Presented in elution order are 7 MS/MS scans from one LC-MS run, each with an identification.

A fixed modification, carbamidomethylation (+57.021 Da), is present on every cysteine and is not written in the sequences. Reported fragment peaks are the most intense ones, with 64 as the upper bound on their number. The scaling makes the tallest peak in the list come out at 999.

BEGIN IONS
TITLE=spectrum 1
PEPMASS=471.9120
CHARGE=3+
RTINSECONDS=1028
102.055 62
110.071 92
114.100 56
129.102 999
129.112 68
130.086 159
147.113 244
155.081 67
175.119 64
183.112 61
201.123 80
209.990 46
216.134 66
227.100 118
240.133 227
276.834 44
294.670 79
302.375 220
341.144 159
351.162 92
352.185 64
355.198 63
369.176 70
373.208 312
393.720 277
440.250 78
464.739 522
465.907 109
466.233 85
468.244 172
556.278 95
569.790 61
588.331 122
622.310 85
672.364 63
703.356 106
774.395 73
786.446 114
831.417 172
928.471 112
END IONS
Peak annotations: y1 +K = 147.113, y3 +PE = 373.208, y5 +SK = 588.331, y5²⁺ = 294.670, y6 +D = 703.356, y6²⁺ = 352.185, y7 +A = 774.395, y8 +G = 831.417, y9 +P = 928.471, y9²⁺ = 464.739, b11²⁺ = 569.790, y1-H2O = 129.102, y1-NH3 = 130.086, y3-H2O = 355.198, b2-H2O = 240.133, b3-H2O = 369.176, b4-H2O = 468.244, b6-H2O = 622.310, a1 = 102.055, p-H2O³⁺ = 465.907, p-NH3³⁺ = 466.233, PG internal = 155.081, SK internal = 216.134, PE internal = 227.100, PGAD internal = 341.144, PGADSK internal = 556.278
ID: EKEVPGADSKPEK
Estimated confidence: very strong
Matched intensity: 76%
Protein match: Adhesion G protein-coupled receptor B1 (Adgrb1, Q3UHD1)

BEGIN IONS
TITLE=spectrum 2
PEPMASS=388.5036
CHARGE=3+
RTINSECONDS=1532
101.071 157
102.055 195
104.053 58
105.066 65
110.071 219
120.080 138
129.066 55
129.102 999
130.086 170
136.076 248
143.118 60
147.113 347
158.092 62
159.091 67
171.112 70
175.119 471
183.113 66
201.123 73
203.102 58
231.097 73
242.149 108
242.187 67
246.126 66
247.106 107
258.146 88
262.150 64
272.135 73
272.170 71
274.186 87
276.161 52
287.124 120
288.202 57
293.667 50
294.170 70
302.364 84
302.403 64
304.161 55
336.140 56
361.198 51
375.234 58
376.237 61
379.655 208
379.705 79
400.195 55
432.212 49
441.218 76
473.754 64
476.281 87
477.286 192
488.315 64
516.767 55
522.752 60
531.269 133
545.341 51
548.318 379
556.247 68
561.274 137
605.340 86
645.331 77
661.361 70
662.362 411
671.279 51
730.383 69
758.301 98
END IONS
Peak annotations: y1 +R = 175.119, y2 +E = 304.161, y3 +H = 441.218, y4 +D = 556.247, y5 +D = 671.279, y5²⁺ = 336.140, y6 +S = 758.301, y6²⁺ = 379.655, y1-NH3 = 158.092, a1 = 102.055, Imm-H = 110.071, Imm-Y = 136.076
ID: EYISDDHER
Estimated confidence: very strong
Matched intensity: 23%

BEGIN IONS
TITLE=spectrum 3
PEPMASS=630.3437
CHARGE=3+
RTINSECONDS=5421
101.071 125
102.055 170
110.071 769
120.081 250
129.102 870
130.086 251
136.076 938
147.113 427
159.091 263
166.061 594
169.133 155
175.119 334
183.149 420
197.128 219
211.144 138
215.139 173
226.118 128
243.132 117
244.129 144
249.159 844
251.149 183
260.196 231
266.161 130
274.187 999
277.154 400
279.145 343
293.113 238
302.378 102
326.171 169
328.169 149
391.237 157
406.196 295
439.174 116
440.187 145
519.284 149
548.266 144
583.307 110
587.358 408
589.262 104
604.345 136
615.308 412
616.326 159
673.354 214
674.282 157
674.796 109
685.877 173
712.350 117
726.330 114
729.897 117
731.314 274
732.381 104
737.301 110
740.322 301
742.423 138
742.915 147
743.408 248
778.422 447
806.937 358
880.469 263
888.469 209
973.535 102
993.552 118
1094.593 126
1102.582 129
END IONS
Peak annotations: y1 +R = 175.119, y2 +V = 274.187, y5 +PED = 615.308, y6 +K = 743.408, y7 +H = 880.469, y8 +L = 993.552, y9 +T = 1094.593, y10²⁺ +L = 604.345, y11²⁺ +Y = 685.877, y12²⁺ +I = 742.423, y13²⁺ +E = 806.937, y14²⁺ +Y = 888.469, b2 +IY = 277.154, b3 +E = 406.196, b4 +I = 519.284, a2 = 249.159, LT-H2O internal = 197.128, LT internal = 215.139, EI internal = 243.132, LH internal = 251.149, HK internal = 266.161, YE internal = 293.113, Imm-E = 102.055, Imm-H = 110.071, Imm-Y = 136.076, y12²⁺ 13C = 742.915
ID: IYEIYLTLHKPEDVR
Estimated confidence: very strong
Matched intensity: 50%

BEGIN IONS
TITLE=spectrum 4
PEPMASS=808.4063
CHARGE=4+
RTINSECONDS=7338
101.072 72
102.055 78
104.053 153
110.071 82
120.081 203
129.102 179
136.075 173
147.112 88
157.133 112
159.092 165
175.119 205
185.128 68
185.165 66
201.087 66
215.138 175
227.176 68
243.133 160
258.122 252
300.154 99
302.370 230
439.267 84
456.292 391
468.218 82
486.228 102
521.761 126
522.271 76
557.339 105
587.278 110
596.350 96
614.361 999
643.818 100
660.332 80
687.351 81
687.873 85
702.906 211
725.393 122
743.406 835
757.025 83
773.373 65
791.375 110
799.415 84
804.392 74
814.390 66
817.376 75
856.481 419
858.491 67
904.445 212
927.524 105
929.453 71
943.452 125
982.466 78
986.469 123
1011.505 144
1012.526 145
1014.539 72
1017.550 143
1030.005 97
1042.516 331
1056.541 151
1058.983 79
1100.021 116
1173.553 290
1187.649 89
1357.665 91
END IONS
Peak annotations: y1 +R = 175.119, y4 +PLA = 456.292, y5 +T = 557.339, y6 +G = 614.361, y7 +E = 743.406, y8 +L = 856.481, y9 +A = 927.524, y10 +S = 1014.539, y14²⁺ = 687.351, b2 +AW = 258.122, b4 +ID = 486.228, b7 +KAE = 814.390, b8 +E = 943.452, b9 +V = 1042.516, b9²⁺ = 521.761, b10 +M = 1173.553, b10²⁺ = 587.278, b11²⁺ +L = 643.818, b12 +A = 1357.665, b16²⁺ = 929.453, b17²⁺ +N = 986.469, b18²⁺ +S = 1030.005, y4-NH3 = 439.267, y6-H2O = 596.350, y7-H2O = 725.393, y16-H2O²⁺ = 799.415, b4-H2O = 468.218, b20-H2O²⁺ = 1100.021, LA-CO internal = 157.133, LA internal = 185.128, AE internal = 201.087, LE-CO internal = 215.138, LE internal = 243.133, LEG internal = 300.154, Imm-E = 102.055, Imm-M = 104.053, Imm-W = 159.092, b9²⁺ 13C = 522.271
ID: AWIDKAEEVMLAEENKNSGTSALEGTPLAR
Estimated confidence: very strong
Matched intensity: 69%
Protein match: Voltage-dependent R-type calcium channel subunit alpha (Cacna1e, A0A8I5ZMA4)

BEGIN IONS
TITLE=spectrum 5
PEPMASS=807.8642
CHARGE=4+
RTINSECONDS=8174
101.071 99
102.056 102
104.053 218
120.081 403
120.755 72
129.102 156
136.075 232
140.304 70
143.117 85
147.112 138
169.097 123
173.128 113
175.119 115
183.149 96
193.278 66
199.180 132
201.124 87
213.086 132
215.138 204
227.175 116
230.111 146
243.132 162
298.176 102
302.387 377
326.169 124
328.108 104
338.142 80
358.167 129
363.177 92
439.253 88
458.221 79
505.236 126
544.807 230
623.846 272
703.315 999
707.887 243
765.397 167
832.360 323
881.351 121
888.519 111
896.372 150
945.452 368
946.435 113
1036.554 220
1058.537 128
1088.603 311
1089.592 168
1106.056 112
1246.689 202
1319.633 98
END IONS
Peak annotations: y1 +R = 175.119, y3 +MG = 363.177, y6 +PNE = 703.315, y7 +E = 832.360, y8 +L = 945.452, y9 +L = 1058.537, y12 +SSS = 1319.633, b2 +TQ = 230.111, b3 +Q = 358.167, b4 +F = 505.236, b7 +FDE = 896.372, b2-NH3 = 213.086, PDL internal = 326.169, DPD internal = 328.108, PDLL internal = 439.253, Imm-Q = 101.071, Imm-E = 102.056, Imm-M = 104.053, Imm-F = 120.081
ID: TQQFFDEMADPDLLEESSSLLEPNEMGR
Estimated confidence: strong
Matched intensity: 45%

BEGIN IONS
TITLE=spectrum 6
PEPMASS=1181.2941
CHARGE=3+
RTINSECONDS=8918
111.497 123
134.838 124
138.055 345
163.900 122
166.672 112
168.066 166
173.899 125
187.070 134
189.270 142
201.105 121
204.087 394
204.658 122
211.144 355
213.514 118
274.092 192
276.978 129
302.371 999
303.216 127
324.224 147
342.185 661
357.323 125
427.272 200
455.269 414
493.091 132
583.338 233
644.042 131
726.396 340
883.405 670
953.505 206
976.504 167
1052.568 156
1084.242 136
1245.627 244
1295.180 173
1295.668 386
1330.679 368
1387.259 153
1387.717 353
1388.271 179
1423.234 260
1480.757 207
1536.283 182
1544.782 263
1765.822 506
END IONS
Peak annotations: y2 +RK = 303.216, y15 = 1765.822, y15²⁺ = 883.405, y22²⁺ = 1245.627, y23²⁺ +V = 1295.180, y24²⁺ +A = 1330.679, y25²⁺ +L = 1387.259, b3 +MPI = 342.185, b4 +I = 455.269, b5 +Q = 583.338, b9 = 953.505, b10 +V = 1052.568, a2 = 201.105, a4 = 427.272, PII internal = 324.224, y23²⁺ 13C = 1295.668
ID: MPIIQDALAVLTNAVIIPHSGWENSPLQDDRK
Estimated confidence: strong
Matched intensity: 44%

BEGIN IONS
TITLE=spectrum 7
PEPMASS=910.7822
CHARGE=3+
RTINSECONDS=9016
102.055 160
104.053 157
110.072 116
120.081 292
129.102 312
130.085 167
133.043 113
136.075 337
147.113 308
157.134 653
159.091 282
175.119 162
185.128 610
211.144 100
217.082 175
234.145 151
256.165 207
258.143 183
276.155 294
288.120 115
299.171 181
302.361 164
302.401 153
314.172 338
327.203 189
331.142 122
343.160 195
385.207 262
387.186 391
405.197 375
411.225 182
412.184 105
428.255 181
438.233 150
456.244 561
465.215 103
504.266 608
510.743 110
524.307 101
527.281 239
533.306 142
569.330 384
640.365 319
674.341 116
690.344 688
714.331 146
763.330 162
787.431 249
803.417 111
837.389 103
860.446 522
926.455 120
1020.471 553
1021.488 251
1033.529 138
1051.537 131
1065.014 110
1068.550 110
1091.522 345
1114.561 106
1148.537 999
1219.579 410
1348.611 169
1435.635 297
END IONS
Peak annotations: y1 +K = 147.113, y2 +E = 276.155, y3 +E = 405.197, y4 +V = 504.266, y5 +W = 690.344, y6 +L = 803.417, y7 +G = 860.446, y8 +C = 1020.471, y8²⁺ = 510.743, y9 +A = 1091.522, y10 +G = 1148.537, y11 +A = 1219.579, y12 +E = 1348.611, y13 +S = 1435.635, b2 +AL = 185.128, b3 +E = 314.172, b4 +A = 385.207, b5 +A = 456.244, b6 +L = 569.330, b7 +A = 640.365, b8 +F = 787.431, b10 +YT = 1051.537, y1-H2O = 129.102, y1-NH3 = 130.085, y2-H2O = 258.143, y3-H2O = 387.186, b5-H2O = 438.233, b10-H2O = 1033.529, a2 = 157.134, a5 = 428.255, SE internal = 217.082, AAL internal = 256.165, SEA internal = 288.120, AALA internal = 327.203, CGL internal = 331.142, FYT internal = 412.184, Imm-E = 102.055, Imm-M = 104.053, Imm-F = 120.081, Imm-C(cam) = 133.043, Imm-Y = 136.075, Imm-W = 159.091, y8 13C = 1021.488
ID: ALEAALAFYTMLSEAGACGLWVEEK
Estimated confidence: strong
Matched intensity: 82%

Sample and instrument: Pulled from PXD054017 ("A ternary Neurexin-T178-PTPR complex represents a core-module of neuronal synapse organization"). The study covers Mus musculus and Rattus norvegicus. Sample details: material: brain membrane fraction; treatment: none (input membranes); method: Q Exactive HF-X, HCD top25. For digestion, trypsin was used. Method used for fragmentation: HCD.